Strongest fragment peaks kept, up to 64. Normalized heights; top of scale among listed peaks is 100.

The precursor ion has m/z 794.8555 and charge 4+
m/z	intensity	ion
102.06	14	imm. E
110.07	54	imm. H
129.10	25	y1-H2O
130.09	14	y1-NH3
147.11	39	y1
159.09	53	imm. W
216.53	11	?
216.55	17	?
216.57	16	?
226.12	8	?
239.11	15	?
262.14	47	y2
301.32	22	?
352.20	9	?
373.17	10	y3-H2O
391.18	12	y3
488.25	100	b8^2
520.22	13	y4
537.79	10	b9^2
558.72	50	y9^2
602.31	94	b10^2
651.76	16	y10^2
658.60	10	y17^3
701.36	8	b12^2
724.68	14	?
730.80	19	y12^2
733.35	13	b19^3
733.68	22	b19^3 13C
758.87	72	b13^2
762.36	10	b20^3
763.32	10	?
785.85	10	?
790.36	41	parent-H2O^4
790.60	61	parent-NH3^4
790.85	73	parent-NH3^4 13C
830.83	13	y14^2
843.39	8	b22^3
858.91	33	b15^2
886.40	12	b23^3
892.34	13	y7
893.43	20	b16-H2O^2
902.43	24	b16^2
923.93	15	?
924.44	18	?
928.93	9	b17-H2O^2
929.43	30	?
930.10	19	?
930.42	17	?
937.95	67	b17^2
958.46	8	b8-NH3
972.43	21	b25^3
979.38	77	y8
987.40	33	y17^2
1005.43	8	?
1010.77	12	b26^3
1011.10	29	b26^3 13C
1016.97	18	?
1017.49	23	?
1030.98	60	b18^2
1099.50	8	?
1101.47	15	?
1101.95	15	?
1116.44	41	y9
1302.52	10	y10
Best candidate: RREFITGDVEPTDAESAWHSENEEEDK [0.99]
Modifications: none
Molecular formula: C133H198N38O53
Calculated monoisotopic mass: 3175.3966 Da
Precursor mass error: -1.2 ppm
Intensity explained: 81%
Cleavages seen: 16 of 26
Source protein: Nucleosome assembly protein 1-like 4 (Nap1l4, Q78ZA7)
Protein positions: 106-132
Observed mass: 3175.393 Da
Stretches of unproven order: R1-D8, P11-T12, A14-E15, E21-N22

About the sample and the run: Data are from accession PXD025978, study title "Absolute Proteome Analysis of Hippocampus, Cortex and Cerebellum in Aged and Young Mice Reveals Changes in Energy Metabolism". Organism(s): Mus musculus. Experimental condition: strain: C57BL/10J; extract: SDS lysate, MED FASP LysC and trypsin digest. Proteolytic enzyme: trypsin. Fragment spectra were generated by HCD and measured on Q Exactive HF.